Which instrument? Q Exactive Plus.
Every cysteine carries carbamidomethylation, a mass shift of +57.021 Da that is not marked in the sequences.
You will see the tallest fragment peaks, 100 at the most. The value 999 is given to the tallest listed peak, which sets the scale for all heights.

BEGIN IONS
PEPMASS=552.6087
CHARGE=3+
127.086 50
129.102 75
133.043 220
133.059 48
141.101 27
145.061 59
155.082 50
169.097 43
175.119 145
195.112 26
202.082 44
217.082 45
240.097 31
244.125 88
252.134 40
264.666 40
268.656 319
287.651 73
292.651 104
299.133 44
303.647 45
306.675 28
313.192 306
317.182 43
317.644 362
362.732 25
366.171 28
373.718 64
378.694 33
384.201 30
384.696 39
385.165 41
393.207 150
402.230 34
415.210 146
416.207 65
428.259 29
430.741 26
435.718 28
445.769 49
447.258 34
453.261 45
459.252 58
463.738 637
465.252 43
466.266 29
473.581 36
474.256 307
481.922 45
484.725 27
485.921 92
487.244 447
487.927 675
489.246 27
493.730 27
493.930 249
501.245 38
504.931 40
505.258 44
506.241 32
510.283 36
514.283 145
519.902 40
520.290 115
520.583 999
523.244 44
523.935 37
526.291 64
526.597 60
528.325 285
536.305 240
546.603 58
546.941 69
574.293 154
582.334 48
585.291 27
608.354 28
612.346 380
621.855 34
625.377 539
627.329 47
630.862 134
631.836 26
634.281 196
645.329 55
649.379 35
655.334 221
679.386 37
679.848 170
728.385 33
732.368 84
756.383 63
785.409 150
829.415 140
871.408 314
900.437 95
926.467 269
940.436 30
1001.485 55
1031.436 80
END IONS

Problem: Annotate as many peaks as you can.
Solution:
  133.043 imm(C(cam))
  175.119 y1
  244.125 b4(2+)
  264.666 y4(2+)
  292.651 b5(2+)
  313.192 y5(2+)
  378.694 b7(2+)
  384.696 y6-NH3(2+)
  385.165 int PATD
  393.207 y6(2+)
  416.207 b3
  459.252 a4
  487.244 b4
  501.245 y8(2+)
  528.325 y4
  546.603 precursor-H2O(3+)
  546.941 precursor-H2O(3+) isotope
  585.291 y10(2+)
  608.354 y5-NH3
  625.377 y5
  655.334 b6
  728.385 a7
  756.383 b7
  785.409 y6
  871.408 b8
  900.437 y7
  1001.485 y8
  1031.436 b9

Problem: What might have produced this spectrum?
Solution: RCVAPATDCPPQKR (prob. 0.99)